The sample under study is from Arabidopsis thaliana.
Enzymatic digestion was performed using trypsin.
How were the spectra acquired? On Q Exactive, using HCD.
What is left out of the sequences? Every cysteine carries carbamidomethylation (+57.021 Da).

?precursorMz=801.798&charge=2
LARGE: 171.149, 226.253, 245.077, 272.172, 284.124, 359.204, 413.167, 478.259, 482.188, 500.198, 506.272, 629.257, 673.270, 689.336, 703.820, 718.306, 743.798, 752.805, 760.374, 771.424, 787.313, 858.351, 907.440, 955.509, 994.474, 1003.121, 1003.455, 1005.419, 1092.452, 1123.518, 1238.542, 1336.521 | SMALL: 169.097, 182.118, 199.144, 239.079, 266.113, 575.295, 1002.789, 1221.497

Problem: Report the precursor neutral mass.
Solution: From (m/z − 1.00728) × 2 we get 1601.581 Da.

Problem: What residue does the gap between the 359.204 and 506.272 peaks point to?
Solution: It works out to 147.068, which fits phenylalanine (F) (residue mass 147.068).

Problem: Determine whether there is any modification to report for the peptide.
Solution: Yes, the peptide bears phosphorylation on S1 and phosphorylation on S9.

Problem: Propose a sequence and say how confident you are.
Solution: S(+79.97)VDESFANS(+79.97)FSPR
Reliability: 0.85
Alternative assignments: S(+79.97)VDESFANSFS(+79.97)PR, probability 0.15
The peaks do not settle the modification site.

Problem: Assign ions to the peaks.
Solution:
272.172 → y2
284.124 → b3-H3PO4
858.351 → y7
1092.452 → y9
1005.419 → y8
359.204 → y3
760.374 → y7-H3PO4
752.805 → p-H3PO4++
413.167 → b4-H3PO4
689.336 → y6-H3PO4
994.474 → y9-H3PO4
907.440 → y8-H3PO4
787.313 → y6
245.077 → int DE
673.270 → y5
500.198 → b5-H3PO4
1336.521 → y11
1238.542 → y11-H3PO4
1123.518 → y10-H3PO4
506.272 → y4
169.097 → b2-H3PO4
1221.497 → y10
575.295 → y5-H3PO4
239.079 → a2